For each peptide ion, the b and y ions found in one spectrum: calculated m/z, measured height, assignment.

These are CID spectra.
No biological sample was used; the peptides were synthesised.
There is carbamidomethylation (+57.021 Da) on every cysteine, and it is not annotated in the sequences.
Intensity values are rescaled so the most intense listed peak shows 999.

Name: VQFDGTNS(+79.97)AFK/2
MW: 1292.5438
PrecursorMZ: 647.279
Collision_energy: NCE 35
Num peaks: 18
228.134 360 b2
294.181 30 y2
365.218 30 y3
374.157 40 y6++
375.203 110 b3
402.668 10 y7++
460.181 30 y8++
490.230 110 b4
532.217 100 y4
533.716 50 y9++
547.251 30 b5
747.307 30 y6
762.342 10 b7
804.329 150 y7
919.356 250 y8
1000.377 10 b9
1066.424 999 y9
1147.446 60 b10

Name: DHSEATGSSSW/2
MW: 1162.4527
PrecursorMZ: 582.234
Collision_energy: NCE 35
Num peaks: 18
205.097 396 y1
253.093 32 b2
292.129 285 y2
379.161 190 y3
466.193 79 y4
469.168 79 b4
480.189 32 b10++
523.215 285 y5
524.720 63 y10++
540.205 333 b5
624.262 333 y6
641.253 301 b6
695.299 95 y7
698.274 111 b7
785.306 460 b8
872.338 428 b9
911.374 32 y9
959.370 999 b10

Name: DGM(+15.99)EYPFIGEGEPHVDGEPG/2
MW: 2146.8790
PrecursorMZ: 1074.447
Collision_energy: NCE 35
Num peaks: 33
449.134 50 b4
612.197 230 b5
709.250 10 b6
710.310 20 y7
768.852 10 y15++
788.325 20 b14++
807.363 350 y8
837.859 30 b15++
850.384 80 y16++
856.318 100 b7
895.372 20 b16++
914.905 20 y17++
923.883 20 b17++
936.406 50 y9
969.402 559 b8
988.404 380 b18++
993.427 190 y10
1016.933 240 y19++
1026.424 60 b9
1036.931 80 b19++
1122.470 60 y11
1155.466 150 b10
1179.491 909 y12
1212.488 40 b11
1292.575 140 y13
1341.530 220 b12
1439.644 70 y14
1536.697 999 y15
1674.710 20 b15
1699.760 60 y16
1789.737 30 b16
1828.802 20 y17
1975.838 160 y18

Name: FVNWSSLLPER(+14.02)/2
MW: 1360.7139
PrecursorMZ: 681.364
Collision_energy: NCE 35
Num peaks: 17
247.144 40 b2
361.187 120 b3
415.230 999 y3
528.314 500 y4
547.266 130 b4
558.296 140 y9++
607.830 10 y10++
634.298 110 b5
641.398 170 y5
721.330 30 b6
728.430 290 y6
815.462 470 y7
834.414 160 b7
947.499 460 b8
1001.541 150 y8
1115.584 160 y9
1173.594 20 b10